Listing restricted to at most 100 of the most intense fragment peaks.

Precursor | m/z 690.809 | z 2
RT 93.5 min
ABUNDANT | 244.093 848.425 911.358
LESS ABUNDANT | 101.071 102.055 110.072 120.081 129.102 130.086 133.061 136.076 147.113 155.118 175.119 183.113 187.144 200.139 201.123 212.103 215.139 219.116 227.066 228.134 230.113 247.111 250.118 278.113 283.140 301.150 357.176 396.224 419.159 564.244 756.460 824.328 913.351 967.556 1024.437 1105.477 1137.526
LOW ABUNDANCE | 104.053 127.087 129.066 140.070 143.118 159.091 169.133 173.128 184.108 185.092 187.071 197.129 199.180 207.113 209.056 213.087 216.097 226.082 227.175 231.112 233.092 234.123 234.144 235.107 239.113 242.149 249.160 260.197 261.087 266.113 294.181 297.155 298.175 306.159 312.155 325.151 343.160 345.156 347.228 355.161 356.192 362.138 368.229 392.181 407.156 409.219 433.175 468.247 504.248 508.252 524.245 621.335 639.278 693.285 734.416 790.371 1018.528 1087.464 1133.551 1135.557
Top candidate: DQLLSMEEEMR, 99%
Theoretical neutral mass: 1379.6061 Da
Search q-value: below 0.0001
Organism: Dicentrarchus labrax
Stretches of unproven order: D1-Q2
Peaks accounted for:
175.119: y1 +R
306.159: y2 +M
564.244: y4 +EE
693.285: y5 +E
824.328: y6 +M
911.358: y7 +S
1024.437: y8 +L
1137.526: y9 +L
244.093: b2 +DQ
357.176: b3 +L
226.082: b2-H2O
227.066: b2-NH3
216.097: a2
101.071: Imm-Q
102.055: Imm-E
104.053: Imm-M

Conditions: Sample species: Dicentrarchus labrax. Experimental condition: material: liver; time: 85 days of feeding. Digestion enzyme: trypsin. Which instrument? Q Exactive.